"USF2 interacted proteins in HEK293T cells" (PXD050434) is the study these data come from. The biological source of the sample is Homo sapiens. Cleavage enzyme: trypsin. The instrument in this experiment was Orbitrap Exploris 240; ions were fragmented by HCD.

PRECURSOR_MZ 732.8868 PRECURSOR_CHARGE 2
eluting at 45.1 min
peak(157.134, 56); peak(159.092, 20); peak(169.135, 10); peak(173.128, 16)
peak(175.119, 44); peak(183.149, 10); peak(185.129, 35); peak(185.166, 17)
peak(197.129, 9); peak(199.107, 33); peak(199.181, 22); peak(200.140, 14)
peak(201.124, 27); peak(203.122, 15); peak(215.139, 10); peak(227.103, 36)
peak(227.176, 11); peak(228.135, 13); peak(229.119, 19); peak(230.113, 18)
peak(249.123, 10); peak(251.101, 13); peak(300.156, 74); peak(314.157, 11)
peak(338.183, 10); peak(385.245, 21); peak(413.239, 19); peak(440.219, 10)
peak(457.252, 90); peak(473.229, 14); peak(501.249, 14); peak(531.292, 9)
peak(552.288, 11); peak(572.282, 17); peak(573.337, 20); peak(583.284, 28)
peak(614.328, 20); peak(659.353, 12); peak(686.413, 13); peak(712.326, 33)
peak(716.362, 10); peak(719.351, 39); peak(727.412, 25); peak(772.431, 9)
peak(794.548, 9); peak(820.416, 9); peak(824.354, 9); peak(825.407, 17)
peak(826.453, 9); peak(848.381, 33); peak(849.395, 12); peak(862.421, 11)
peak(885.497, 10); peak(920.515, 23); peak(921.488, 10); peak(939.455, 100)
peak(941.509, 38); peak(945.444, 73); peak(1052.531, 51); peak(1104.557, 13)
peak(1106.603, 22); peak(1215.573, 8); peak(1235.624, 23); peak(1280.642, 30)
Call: AIDLINIESFSSR
Reliability: 99%
Could also be: none in contention
Modified residues: none
Precursor error: -2.0 ppm
Bonds covered: 8 of 12
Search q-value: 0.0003
Source protein: Nucleolar protein 56 (NOP56, O00567)
Taxon: Homo sapiens
Specificity: one end was not made by the enzyme
Identified fragments: 157.13 is a(2); 175.12 is y(1); 185.13 is b(2); 300.16 is b(3); 385.25 is a(4); 413.24 is b(4); 583.28 is y(5); 712.33 is y(6); 825.41 is y(7); 939.46 is y(8); 1052.53 is y(9); 1280.64 is y(11)